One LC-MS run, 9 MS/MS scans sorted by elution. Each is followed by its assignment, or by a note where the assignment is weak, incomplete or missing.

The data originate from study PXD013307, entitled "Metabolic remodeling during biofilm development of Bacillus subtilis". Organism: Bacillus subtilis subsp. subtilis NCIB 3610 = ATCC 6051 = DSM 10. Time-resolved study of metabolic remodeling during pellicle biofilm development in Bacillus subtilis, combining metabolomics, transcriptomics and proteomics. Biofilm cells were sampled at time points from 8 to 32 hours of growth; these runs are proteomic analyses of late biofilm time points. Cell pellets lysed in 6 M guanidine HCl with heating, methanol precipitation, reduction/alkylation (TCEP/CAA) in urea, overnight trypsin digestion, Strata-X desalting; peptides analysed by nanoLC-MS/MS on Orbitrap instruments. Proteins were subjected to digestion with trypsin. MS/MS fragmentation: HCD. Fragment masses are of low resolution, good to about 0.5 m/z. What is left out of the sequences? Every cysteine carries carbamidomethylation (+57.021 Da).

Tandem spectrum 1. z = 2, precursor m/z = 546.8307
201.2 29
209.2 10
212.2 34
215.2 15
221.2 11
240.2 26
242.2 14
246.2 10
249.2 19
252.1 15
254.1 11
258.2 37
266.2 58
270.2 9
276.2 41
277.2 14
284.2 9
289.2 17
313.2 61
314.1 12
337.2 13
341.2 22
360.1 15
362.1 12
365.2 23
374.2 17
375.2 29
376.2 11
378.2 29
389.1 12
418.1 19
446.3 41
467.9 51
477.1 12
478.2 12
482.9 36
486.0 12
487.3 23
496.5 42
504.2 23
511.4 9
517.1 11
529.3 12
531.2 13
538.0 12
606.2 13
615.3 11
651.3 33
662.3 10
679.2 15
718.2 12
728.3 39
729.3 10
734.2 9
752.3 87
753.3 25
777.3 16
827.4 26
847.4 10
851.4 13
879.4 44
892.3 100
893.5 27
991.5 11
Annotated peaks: 246.2 y_2 +VK | 374.2 y_4 +GA | 487.3 y_5 +I | 615.3 y_6 +Q | 728.3 y_7 +L | 827.4 y_8 +V | 482.9 y_9^2+ +H | 511.4 y_10^2+ +G | 266.2 b_3 +AGH | 365.2 b_4 +V | 478.2 b_5 +L | 606.2 b_6 +Q | 847.4 b_9 +IGA | 337.2 a_4 | 538.0 precursor-H2O^2+ | 729.3 y_7 isotope
Proposed peptide: AGHVLQIGAVK
Est. probability: 0.99
Could also be: none found
Modified residues: none; Error: +1.6 ppm; Protein match: Chorismate synthase (aroC, P31104); Position in protein: 160-170

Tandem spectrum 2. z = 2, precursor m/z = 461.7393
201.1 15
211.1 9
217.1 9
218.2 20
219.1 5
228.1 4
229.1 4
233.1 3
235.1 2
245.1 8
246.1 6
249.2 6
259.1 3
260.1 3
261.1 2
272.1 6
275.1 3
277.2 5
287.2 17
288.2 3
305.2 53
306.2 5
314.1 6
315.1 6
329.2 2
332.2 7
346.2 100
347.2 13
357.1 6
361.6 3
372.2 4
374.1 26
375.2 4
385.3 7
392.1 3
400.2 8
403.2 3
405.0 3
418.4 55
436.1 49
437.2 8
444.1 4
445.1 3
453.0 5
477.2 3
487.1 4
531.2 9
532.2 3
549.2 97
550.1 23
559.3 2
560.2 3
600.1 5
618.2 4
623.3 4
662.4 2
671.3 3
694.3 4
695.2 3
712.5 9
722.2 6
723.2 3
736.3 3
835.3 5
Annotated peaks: 218.2 y_2 +AK | 305.2 y_3 +S | 436.1 y_4 +M | 549.2 y_5 +L | 712.5 y_6 +Y | 211.1 b_2 +D[Dehydrated]L | 374.1 b_3 +Y | 618.2 b_5 +LM | 201.1 y_2-NH3 | 287.2 y_3-H2O | 531.2 y_5-H2O | 346.2 a_3 | 375.2 b_3 isotope | 437.2 y_4 isotope | 550.1 y_5 isotope
Proposed peptide: D[Dehydrated]LYLMSAK
Est. probability: 0.85
Could also be: none found
Modified residues: dehydration on D1; Error: +1.1 ppm; Protein match: Major biofilm matrix component (tasA, P54507); Position in protein: 137-144

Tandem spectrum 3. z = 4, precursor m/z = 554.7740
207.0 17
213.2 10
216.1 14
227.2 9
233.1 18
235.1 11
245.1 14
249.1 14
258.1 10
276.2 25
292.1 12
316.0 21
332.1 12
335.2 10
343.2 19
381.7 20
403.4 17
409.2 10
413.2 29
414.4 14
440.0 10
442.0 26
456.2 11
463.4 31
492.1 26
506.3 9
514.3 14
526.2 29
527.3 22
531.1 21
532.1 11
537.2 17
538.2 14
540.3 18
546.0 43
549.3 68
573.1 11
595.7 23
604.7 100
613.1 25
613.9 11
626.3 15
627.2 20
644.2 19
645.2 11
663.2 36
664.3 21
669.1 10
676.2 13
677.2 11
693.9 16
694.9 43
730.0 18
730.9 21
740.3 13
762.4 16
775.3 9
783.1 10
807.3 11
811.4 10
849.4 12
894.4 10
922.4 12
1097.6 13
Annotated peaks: 276.2 y_2 +TR | 413.2 y_3 +H | 526.2 y_4 +L | 663.2 y_5 +H | 762.4 y_6 +V | 463.4 y_7^2+ +Y | 1097.6 y_9 +N[Deamidated]G | 549.3 y_9^2+ | 613.1 y_10^2+ +Q | 694.9 y_11^2+ +Y | 216.1 b_2 +NT | 531.1 b_5 +DEA | 644.2 b_6 +L | 258.1 y_2-H2O | 626.3 b_6-H2O | 627.2 b_6-NH3 | 740.3 b_7-NH3 | 645.2 b_6 isotope | 664.3 y_5 isotope
Proposed peptide: NTDEALLAYQN[Deamidated]GYVHLHTR
Est. probability: 0.95
Could also be: none found
Modified residues: deamidation on N11; Error: +0.5 ppm; Protein match: DNA-directed RNA polymerase subunit beta' (rpoC, P37871); Position in protein: 518-536

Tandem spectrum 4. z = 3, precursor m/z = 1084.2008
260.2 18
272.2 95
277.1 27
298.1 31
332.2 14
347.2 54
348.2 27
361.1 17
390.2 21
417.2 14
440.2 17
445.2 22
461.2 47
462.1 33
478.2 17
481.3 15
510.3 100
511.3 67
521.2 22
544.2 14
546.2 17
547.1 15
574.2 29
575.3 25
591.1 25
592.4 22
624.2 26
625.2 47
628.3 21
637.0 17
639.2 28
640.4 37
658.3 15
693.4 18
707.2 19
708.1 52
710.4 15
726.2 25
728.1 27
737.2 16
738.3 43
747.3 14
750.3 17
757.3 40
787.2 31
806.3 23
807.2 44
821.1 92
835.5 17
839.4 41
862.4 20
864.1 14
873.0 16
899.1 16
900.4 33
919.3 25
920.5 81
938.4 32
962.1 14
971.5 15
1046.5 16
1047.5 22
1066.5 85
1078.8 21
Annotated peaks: 260.2 y_2 +LK | 361.1 y_3 +T | 521.2 y_4 +C | 1046.5 y_10 | 592.4 y_11^2+ +H | 728.1 y_14^2+ +ITG | 478.2 b_4 | 591.1 b_5 +L | 862.4 b_8 +GVD | 481.3 b_9^2+ +V | 873.0 b_25^3+ | 971.5 y_9-H2O | 574.2 b_5-NH3 | 747.3 b_7 or y_6
Proposed peptide: KFSDLGVDVKEDDTMDITGHGAGNLICTLK with an M+1 precursor
Est. probability: 0.85
Could also be: none found
Modified residues: only the fixed ones; Protein match: Uncharacterized protein YqjE (yqjE, P54542); Position in protein: 34-63

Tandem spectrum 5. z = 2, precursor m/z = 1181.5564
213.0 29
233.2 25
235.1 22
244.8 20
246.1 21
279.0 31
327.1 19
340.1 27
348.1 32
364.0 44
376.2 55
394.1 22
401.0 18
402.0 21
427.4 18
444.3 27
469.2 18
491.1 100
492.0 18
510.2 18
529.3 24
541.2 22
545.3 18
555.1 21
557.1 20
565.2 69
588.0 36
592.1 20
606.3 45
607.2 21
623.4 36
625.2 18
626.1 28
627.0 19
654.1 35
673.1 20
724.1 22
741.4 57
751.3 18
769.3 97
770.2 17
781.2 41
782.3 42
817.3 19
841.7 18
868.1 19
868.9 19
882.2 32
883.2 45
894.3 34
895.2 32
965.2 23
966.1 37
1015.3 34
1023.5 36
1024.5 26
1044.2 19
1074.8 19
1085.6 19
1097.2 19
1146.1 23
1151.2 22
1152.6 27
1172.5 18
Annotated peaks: 402.0 y_3 +NLR | 565.2 y_4 +Y | 781.2 y_6 +SE | 894.3 y_7 +L | 1023.5 y_8 +E | 213.0 b_2 +DP | 376.2 b_3 +Y | 491.1 b_4 +D | 606.3 b_5 +D | 769.3 b_6 +Y | 882.2 b_7 +L | 588.0 b_5-H2O | 751.3 b_6-H2O | 965.2 b_8-H2O | 348.1 a_3 | 492.0 b_4 isotope | 607.2 b_5 isotope | 770.2 b_6 isotope | 1024.5 y_8 isotope
Proposed peptide: DPYDDYLTINQELSEYNLR with an M+1 precursor
Est. probability: 0.98
Could also be: none found
Modified residues: none; Protein match: GTPase Obg (obg, P20964); Position in protein: 253-271

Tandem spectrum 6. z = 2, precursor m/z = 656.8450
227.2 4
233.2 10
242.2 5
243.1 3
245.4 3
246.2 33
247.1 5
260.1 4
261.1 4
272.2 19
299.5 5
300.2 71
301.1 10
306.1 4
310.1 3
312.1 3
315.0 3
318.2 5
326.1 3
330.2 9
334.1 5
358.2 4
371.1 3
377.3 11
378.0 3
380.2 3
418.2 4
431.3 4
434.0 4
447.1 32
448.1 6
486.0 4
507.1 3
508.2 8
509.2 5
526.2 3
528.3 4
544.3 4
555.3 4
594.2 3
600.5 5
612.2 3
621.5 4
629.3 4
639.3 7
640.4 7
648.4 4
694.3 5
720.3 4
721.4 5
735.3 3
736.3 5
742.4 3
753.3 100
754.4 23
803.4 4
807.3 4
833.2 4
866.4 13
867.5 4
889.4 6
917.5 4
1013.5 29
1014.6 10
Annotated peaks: 246.2 y_2 +AR | 418.2 y_4 +GD | 555.3 y_5 +H | 753.3 y_7 +PT | 377.3 y_7^2+ | 866.4 y_8 +I | 1013.5 y_9 +F | 300.2 b_2 +LW | 447.1 b_3 +F | 735.3 y_7-H2O | 736.3 y_7-NH3 | 272.2 a_2 | 629.3 a_5 | 448.1 b_3 isotope | 754.4 y_7 isotope | 1014.6 y_9 isotope
Proposed peptide: LWFIPTHGDAR
Est. probability: 0.99
Could also be: none found
Modified residues: none; Error: +2.3 ppm; Protein match: Alkanesulfonate monooxygenase (ssuD, P40402); Position in protein: 4-14

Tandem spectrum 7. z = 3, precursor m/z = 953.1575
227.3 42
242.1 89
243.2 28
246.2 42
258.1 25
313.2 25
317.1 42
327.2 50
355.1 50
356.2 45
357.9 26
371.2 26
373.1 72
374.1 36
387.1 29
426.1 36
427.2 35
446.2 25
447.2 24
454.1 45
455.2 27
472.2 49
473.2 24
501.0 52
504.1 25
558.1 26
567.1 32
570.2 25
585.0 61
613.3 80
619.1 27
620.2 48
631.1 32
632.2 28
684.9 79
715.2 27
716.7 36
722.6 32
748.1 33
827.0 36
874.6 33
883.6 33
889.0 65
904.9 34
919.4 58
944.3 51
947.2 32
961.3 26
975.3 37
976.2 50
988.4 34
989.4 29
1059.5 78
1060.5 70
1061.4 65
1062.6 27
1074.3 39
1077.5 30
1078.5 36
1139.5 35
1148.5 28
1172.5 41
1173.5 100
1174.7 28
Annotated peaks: 246.2 y_2 +VK | 317.1 y_3 +A | 446.2 y_4 +E | 716.7 y_13^2+ | 501.0 b_4 | 558.1 b_5 +G | 357.9 b_6^2+ +R | 585.0 b_10^2+ | 620.2 b_11^2+ +A | 684.9 b_12^2+ +E | 883.6 b_16^2+ | 975.3 b_18^2+ +AL
Proposed peptide: NRDDGRVEILAEGPENALQSFVEAVK with an M+1 precursor
Est. probability: 0.50
Could also be: N[Deamidated]RDDGRVEILAEGPENALQSFVEAVK, 0.25; NRDDGRVEILAEGPEN[Deamidated]ALQSFVEAVK, 0.10
Protein match: Acylphosphatase (acyP, O35031); Position in protein: 36-61

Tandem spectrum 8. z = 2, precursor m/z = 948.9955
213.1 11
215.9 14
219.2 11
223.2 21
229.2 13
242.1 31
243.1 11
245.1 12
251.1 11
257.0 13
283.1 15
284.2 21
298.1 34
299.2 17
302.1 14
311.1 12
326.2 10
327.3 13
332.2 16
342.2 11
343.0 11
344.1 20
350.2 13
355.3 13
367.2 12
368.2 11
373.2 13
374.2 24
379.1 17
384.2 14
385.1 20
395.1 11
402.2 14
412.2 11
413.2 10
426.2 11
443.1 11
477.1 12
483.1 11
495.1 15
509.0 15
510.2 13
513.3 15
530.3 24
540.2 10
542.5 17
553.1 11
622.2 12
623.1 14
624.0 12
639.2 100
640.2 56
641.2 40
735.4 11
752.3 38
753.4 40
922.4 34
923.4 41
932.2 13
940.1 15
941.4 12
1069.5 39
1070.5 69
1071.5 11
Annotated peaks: 379.1 y_3 +GFR | 639.2 y_5 +PY | 752.3 y_6 +L | 922.4 y_8 +GI | 1069.5 y_9 +F | 298.1 b_3 +TPV | 385.1 b_4 +S | 622.2 y_5-NH3 | 367.2 b_4-H2O | 495.1 b_5-H2O
Proposed peptide: TPVSQQWFGILPYGFR with an M+1 precursor
Est. probability: 0.99
Could also be: none found
Modified residues: none; Protein match: Uncharacterized protein YqzE (yqzE, O32020); Position in protein: 37-52

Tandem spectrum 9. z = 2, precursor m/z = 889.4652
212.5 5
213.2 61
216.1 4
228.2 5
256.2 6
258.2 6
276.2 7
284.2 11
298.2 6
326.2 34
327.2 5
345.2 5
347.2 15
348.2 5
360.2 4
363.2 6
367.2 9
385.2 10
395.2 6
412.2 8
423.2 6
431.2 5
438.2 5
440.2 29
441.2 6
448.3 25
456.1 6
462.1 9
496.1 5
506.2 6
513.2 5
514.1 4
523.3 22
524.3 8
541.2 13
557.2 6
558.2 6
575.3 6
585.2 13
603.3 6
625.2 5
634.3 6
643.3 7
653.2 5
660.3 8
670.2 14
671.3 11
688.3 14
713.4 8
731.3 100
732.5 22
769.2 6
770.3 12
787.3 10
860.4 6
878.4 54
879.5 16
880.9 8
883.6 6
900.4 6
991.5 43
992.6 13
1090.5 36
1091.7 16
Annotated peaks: 276.2 y_2 +EK | 347.2 y_3 +A | 448.3 y_4 +T | 634.3 y_5 +W | 731.3 y_6 +P | 878.4 y_7 +F | 991.5 y_8 +I | 1090.5 y_9 +V | 213.2 b_2 +PD | 326.2 b_3 +L | 440.2 b_4 +N | 541.2 b_5 +T | 688.3 b_6 +F | 787.3 b_7 +V | 900.4 b_8 +I | 258.2 y_2-H2O | 431.2 y_4-NH3 | 713.4 y_6-H2O | 860.4 y_7-H2O | 423.2 b_4-NH3 | 523.3 b_5-H2O | 670.2 b_6-H2O | 770.3 b_7-NH3 | 298.2 a_3 | 412.2 a_4 | 513.2 a_5 | 660.3 a_6 | 441.2 b_4 isotope | 732.5 y_6 isotope | 879.5 y_7 isotope | 992.6 y_8 isotope | 1091.7 y_9 isotope
Proposed peptide: PDLNTFVIFPWTAEK
Est. probability: 0.99
Could also be: none found
Modified residues: none; Error: +4.0 ppm; Protein match: Glutamine synthetase (glnA, P12425); Position in protein: 72-86